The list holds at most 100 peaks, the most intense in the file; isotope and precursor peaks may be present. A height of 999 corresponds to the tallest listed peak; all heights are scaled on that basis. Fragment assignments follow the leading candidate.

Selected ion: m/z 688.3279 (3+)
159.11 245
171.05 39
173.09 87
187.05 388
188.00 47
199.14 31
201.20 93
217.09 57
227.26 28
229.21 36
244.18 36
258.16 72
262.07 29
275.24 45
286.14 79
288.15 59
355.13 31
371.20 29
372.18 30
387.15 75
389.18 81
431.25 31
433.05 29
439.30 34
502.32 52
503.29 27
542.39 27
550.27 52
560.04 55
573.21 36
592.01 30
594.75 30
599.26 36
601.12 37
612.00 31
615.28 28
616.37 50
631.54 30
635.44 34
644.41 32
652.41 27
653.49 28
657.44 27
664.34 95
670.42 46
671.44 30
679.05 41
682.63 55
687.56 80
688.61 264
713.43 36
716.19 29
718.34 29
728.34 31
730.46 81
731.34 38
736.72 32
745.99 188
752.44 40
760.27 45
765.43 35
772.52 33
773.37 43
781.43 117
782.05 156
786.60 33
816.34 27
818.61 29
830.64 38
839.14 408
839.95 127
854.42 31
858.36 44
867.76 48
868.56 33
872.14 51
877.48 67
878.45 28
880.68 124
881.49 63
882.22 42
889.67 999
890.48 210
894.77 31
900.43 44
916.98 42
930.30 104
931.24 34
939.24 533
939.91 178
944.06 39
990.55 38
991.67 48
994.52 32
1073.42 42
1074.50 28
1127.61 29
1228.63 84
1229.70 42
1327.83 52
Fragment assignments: 275.24 = y(2) | 389.18 = y(3) | 616.37 = y(5) | 730.46 = y(6) | 877.48 = y(7) | 990.55 = y(8) | 1127.61 = y(9) | 1228.63 = y(10) | 664.34 = y(11)^2+ | 745.99 = y(12)^2+ | 839.14 = y(14)^2+ | 889.67 = y(15)^2+ | 939.24 = y(16)^2+ | 187.05 = b(2) | 286.14 = b(3) | 387.15 = b(4) | 573.21 = b(6) | 1073.42 = b(10) | 371.20 = y(3)-H2O | 372.18 = y(3)-NH3 | 880.68 = y(15)-H2O^2+ | 718.34 = b(7)-H2O | 159.11 = a(2) | 781.43 = y(13)^2+ or b(14)^2+ | 930.30 = y(16)-H2O^2+ or y(16)-NH3^2+ | 731.34 = y(6) iso1 | 878.45 = y(7) iso1 | 1074.50 = b(10) iso1 | 1229.70 = y(10) iso1
Best candidate: GEVTDAYVTDLFNNLNQK and a sodium ion in place of a proton (+21.982 Da), position not fixed by the fragments (very likely)
From protein: Peptidase M16 domain protein (Ccel_2447, B8I611)
Taxon: Ruminiclostridium cellulolyticum

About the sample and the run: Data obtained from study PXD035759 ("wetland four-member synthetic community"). Protein cleavage by trypsin. Recorded with HCD fragmentation (instrument: LTQ Orbitrap Elite). Fragments were measured at unit resolution, so match them within 0.5 m/z.